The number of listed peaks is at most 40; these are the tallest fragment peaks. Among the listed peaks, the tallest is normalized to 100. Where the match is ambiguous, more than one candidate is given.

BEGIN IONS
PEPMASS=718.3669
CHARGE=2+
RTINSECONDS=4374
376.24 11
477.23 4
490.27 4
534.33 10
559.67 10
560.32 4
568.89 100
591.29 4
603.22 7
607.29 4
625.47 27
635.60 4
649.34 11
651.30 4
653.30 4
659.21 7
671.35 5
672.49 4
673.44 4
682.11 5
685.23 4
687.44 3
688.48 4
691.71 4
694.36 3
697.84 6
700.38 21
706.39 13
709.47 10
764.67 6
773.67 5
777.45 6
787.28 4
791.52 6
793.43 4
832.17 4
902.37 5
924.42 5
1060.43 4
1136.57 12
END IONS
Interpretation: GELPDFQDGTK(tmt)
P(correct): 0.99
Modifications: a TMT 6/10/11-plex tag on K11 | Calculated mass: 1434.7194 Da | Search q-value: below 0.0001 | Protein match: AH receptor-interacting protein (AIP, O00170) | Residues: 23-33 | Taxon: Homo sapiens | Residues whose order the peaks leave open: G1-E2, P4-D5
Assignments:
y1+	376.24
y2+	477.23
y3+	534.33
y8++	568.89
y9++	625.47
y4+	649.34
b6+	659.21
precursor-H2O++	709.47
y5+	777.45
b7+	787.28
b8+	902.37
y6+	924.42
b10+	1060.43
y8+	1136.57

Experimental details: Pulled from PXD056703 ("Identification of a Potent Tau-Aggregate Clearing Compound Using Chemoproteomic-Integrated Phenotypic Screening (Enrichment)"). Organism(s): Homo sapiens. Recorded for this sample: strain: SH-SY5Y; material: cell lysate; extract: streptavidin enrichment of probe-labelled proteins. The digest was prepared with trypsin. Fragment spectra were generated by CID and measured on Orbitrap Fusion Lumos. Fragment m/z values are accurate only to about 0.5.